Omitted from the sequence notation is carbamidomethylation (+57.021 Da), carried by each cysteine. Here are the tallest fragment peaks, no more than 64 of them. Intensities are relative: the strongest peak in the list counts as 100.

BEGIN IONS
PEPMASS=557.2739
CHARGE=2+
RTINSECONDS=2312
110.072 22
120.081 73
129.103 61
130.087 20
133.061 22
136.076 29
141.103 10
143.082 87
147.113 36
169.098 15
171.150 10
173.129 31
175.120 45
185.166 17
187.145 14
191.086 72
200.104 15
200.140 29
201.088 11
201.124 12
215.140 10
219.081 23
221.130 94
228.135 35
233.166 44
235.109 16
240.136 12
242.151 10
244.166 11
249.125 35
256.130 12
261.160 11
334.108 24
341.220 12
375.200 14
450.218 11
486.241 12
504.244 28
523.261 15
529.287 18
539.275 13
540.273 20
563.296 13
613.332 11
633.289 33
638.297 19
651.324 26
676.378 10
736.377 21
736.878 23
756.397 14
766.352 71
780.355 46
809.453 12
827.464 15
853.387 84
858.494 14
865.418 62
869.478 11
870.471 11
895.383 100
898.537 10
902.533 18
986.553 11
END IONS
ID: LFSGASMASSR 85%; TFVDQYGQR 10%
The fragments do not clearly separate these candidates.
Chemical formula: C46H76N14O16S | Calculated mass: 1112.5284 Da | Precursor error: +4.3 ppm | Cleavages seen: 4 of 10 | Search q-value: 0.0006 | From protein: Mitochondrial dicarboxylate carrier (SLC25A10, A0A6J2B1Y4) | Location: 160-170 | Protein's organism: Zalophus californianus
Assignments under the best match: {"immonium F": 120.081, "y1+": 175.120, "a2+": 233.166, "b2+": 261.160, "y6+": 638.297, "y8+": 766.352, "y9+": 853.387}
Probably co-isolated: SMDFEEAER (2+, m/z 557.23): b2+ 219.081, b3+ 334.108, y3+ 375.200, y4+ 504.244, y5+ 633.289, y6+ 780.355, y7+ 895.383

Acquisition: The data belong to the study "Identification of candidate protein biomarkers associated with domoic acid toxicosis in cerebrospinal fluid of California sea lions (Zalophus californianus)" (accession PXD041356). Derived from Zalophus californianus. Experimental condition: material: cerebrospinal fluid; setting: stranded animals in rehabilitation, collected post-mortem. Digestion enzyme: trypsin. Mass spectrometer used: Orbitrap Fusion Lumos.